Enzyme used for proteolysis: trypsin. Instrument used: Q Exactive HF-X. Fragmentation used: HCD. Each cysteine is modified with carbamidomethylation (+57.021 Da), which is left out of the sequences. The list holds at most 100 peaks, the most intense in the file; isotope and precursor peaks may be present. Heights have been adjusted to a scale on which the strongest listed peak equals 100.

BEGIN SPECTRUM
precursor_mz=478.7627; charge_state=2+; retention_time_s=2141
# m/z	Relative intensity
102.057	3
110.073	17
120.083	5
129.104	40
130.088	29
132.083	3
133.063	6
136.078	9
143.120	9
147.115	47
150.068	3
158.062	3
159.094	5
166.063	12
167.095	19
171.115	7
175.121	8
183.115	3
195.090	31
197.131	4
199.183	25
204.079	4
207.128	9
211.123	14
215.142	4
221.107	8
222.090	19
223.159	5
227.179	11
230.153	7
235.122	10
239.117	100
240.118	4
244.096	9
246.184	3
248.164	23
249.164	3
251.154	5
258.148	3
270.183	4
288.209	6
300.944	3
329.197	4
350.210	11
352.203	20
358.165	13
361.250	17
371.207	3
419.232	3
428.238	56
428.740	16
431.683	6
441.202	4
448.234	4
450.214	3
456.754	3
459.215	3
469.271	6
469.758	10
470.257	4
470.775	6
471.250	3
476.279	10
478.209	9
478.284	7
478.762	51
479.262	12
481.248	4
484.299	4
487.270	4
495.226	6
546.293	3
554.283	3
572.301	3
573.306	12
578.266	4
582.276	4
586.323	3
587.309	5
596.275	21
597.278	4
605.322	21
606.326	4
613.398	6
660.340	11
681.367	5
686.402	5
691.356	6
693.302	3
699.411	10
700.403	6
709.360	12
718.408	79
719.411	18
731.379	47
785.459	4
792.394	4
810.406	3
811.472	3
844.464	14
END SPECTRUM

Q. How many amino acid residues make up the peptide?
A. 8 residues in total.

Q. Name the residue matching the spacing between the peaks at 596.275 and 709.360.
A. The residue mass of leucine or isoleucine (L/I) is 113.084, which matches the gap of 113.085.

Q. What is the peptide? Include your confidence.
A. THIEDLTK [0.99]

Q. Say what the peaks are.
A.
* 239.117 = b2
* 718.408 = y6
* 428.238 = y7++
* 478.762 = prec++
* 147.115 = y1
* 129.104 = y1-H2O
* 130.088 = y1-NH3
* 248.164 = y2
* 605.322 = y5
* 596.275 = b5
* 352.203 = b3
* 719.411 = y6 isotope
* 110.073 = Imm-H
* 361.250 = y3
* 428.740 = y7++ isotope
* 211.123 = a2
* 358.165 = int IED
* 479.262 = prec++ isotope
* 709.360 = b6
* 469.758 = prec-H2O++
* 476.279 = y4
* 221.107 = b2-H2O
* 230.153 = y2-H2O
* 691.356 = b6-H2O
* 700.403 = y6-H2O
* 495.226 = int HIED
* 251.154 = int HI
* 223.159 = int HI-CO
* 681.367 = a6
* 587.309 = y5-H2O
* 240.118 = b2 isotope
* 792.394 = b7-H2O
* 481.248 = b4
* 215.142 = int LT
* 578.266 = b5-H2O
* 197.131 = int LT-H2O
* 470.257 = prec-H2O++ isotope
* 597.278 = b5 isotope
* 606.326 = y5 isotope
* 419.232 = y7-H2O++
* 459.215 = int EDLT
* 102.057 = Imm-E
* 471.250 = int IEDL
* 810.406 = b7

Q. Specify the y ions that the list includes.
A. y1, y2, y3, y4, y5, y6 and y7.

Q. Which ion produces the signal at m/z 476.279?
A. m/z 476.279 is y4: the last 4 residues (DLTK), charge 1+.

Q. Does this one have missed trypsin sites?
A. None present.

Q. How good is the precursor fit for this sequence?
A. Theory gives m/z 478.7560; the error is then +14.0 ppm.